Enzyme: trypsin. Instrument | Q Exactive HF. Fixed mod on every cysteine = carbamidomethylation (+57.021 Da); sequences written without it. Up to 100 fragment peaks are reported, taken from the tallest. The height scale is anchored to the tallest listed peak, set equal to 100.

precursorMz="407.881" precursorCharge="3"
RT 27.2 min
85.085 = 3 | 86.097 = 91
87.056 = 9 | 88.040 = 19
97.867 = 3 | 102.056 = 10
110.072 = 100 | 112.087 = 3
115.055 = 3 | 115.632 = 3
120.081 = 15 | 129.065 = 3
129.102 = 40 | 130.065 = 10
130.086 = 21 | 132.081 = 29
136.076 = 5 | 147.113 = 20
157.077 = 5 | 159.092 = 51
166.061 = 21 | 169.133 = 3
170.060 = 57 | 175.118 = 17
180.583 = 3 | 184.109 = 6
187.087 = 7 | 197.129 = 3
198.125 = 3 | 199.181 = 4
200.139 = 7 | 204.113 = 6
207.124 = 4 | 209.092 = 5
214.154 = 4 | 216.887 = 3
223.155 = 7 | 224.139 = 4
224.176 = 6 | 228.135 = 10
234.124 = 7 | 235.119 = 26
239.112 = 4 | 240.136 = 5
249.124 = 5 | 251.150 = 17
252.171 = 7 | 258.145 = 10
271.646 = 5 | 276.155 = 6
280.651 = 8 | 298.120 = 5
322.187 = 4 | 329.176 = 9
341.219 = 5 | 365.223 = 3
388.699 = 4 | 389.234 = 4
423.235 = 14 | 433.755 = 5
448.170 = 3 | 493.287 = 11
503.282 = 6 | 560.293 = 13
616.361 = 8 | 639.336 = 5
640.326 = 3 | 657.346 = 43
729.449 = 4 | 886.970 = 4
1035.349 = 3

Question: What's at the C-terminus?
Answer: Arginine (R)

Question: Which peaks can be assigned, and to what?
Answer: y1 175.118, y2 322.187, y3 423.235, y4 560.293, y4 2+ 280.651, y5 657.346, y5 2+ 329.176, y4-H2O 2+ 271.646, y5-H2O 639.336, y6-H2O 2+ 388.699, b2-NH3 298.120, int HP-CO 207.124, int IH-CO 223.155, int HP 235.119, int HT 239.112, int TF 249.124, int IH 251.150, Imm-L/I 86.097, Imm-H 110.072, Imm-R-NH3 112.087, Imm-F 120.081, Imm-W 159.092

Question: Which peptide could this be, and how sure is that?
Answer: {"WQIHPHTFR": "99%"}